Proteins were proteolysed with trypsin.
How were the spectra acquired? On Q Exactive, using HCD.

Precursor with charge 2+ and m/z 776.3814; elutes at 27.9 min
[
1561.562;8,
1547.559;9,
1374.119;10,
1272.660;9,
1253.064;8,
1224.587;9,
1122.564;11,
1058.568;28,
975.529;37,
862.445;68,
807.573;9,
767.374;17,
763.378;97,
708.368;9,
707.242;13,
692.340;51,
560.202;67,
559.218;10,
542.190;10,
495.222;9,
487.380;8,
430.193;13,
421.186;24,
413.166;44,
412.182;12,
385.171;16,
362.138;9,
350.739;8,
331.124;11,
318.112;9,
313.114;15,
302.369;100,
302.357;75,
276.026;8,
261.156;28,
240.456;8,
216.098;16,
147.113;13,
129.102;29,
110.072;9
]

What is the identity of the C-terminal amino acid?
K, that is, lysine.

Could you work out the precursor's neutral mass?
1550.748 Da, the result of (m/z minus 1.00728) times 2.

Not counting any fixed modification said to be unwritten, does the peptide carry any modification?
Yes. What should be reported: oxidation on M5 and carbamidomethylation on C12.

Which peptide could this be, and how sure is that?
- QSDVM[Oxidation]IVAGTLC[Carbamidomethyl]NK (very high)

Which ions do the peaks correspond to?
y1-H2O at 129.102, y1 at 147.113, b2 at 216.098, y2 at 261.156, b3-H2O at 313.114, b3 at 331.124, int DVM[Oxidation] at 362.138, b4-H2O at 412.182, b4-NH3 at 413.166, y3 at 421.186, b4 at 430.193, b5-H2O at 559.218, b5-NH3 at 560.202, y6 at 692.340, y7 at 763.378, precursor-H2O 2+ at 767.374, y8 at 862.445, y9 at 975.529, y10-CH4SO at 1058.568, y10 at 1122.564, y12-CH4SO at 1272.660

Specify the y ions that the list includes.
y1, y2, y3, y6, y7, y8, y9 and y10.

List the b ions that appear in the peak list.
b2, b3 and b4.